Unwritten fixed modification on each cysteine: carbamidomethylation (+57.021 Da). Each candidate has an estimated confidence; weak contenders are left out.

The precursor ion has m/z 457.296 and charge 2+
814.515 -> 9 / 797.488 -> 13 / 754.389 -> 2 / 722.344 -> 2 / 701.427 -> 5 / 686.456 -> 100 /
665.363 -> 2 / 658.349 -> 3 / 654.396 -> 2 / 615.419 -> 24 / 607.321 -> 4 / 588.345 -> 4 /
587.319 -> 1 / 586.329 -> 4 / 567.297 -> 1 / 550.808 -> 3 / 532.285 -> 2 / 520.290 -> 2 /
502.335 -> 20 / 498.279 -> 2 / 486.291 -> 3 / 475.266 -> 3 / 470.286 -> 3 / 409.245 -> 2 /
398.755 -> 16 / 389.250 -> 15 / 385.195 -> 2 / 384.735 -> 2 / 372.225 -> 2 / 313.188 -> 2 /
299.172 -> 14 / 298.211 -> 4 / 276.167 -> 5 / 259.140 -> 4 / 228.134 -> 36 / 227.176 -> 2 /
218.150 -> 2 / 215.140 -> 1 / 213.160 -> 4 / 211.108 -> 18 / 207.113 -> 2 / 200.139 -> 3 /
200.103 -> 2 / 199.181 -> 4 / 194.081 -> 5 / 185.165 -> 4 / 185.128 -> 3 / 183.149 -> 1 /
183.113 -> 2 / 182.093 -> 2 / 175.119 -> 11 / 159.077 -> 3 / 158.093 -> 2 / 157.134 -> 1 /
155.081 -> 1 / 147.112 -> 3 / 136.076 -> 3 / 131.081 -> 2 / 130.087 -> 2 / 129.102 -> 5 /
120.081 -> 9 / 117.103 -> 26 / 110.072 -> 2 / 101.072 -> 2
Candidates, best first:
- VQALIITR [99%]
Modified residues: none | Calculated monoisotopic mass: 912.5757 Da | Share of listed intensity explained: 70% | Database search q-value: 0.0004 | Precursor neutral mass: 912.577 Da
Matched peaks: Imm-Q (101.072), internal AL-CO (157.134), y1-NH3 (158.093), y1 (175.119), internal AL (185.128), internal LI-CO (199.181), internal QA (200.103), a2 (200.139), b2-NH3 (211.108), internal IT (215.140), internal LI (227.176), b2 (228.134), y2-NH3 (259.140), y2 (276.167), internal ALI (298.211), b3 (299.172), internal QAL (313.188), y3-NH3 (372.225), y3 (389.250), y7-H2O 2+ (398.755), y4 (502.335), y5 (615.419), y6 (686.456), y7-NH3 (797.488), y7 (814.515)

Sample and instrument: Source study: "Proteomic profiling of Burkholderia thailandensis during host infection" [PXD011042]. The study's record names Homo sapiens and Burkholderia thailandensis. The sample: extract: total lysate (input); fraction: gel band 10. Proteolytic enzyme: trypsin. Mass spectrometer: Q Exactive.